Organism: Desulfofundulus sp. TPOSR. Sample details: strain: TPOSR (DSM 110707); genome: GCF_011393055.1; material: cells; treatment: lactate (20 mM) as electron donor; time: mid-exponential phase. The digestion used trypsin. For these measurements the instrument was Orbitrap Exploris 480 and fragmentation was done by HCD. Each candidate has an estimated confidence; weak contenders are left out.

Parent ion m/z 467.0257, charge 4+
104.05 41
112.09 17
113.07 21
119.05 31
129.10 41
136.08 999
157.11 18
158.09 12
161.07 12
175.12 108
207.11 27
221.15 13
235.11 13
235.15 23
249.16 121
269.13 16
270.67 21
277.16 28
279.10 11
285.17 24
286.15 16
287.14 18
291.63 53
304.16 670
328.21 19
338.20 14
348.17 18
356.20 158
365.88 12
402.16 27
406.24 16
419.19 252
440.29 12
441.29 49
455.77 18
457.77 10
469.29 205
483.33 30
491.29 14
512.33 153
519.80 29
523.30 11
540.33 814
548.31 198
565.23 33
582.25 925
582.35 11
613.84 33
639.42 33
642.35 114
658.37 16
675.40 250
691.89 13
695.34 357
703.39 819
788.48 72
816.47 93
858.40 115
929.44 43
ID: AKAVLVGMGGAVHVFRPR [90%]
Chemical formula: C84H141N27O19S | Theoretical neutral mass: 1864.0618 Da | Precursor mass error: +6.4 ppm | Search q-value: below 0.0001 | Precursor neutral mass: 1864.074 Da
Ions assigned: y1 (175.12); y6++ (406.24); y7++ (455.77); y8++ (491.29); y9++ (519.80); y10++ (548.31); y10+++ (365.88); y11++ (613.84); y12++ (642.35); y13++ (691.89); b5 (483.33); b7 (639.42); y1-H2O (157.11); y1-NH3 (158.09); Imm-M (104.05); Imm-R-NH3 (112.09)
Looks chimeric with: RQALAYIYDER, 3+, precursor 466.58. Ions: b2 (285.17); y2 (304.16); b3 (356.20); y3 (419.19); b4 (469.29); b5 (540.33); y4 (582.25); y5 (695.34); b6 (703.39); b7 (816.47); y6 (858.40); y7 (929.44)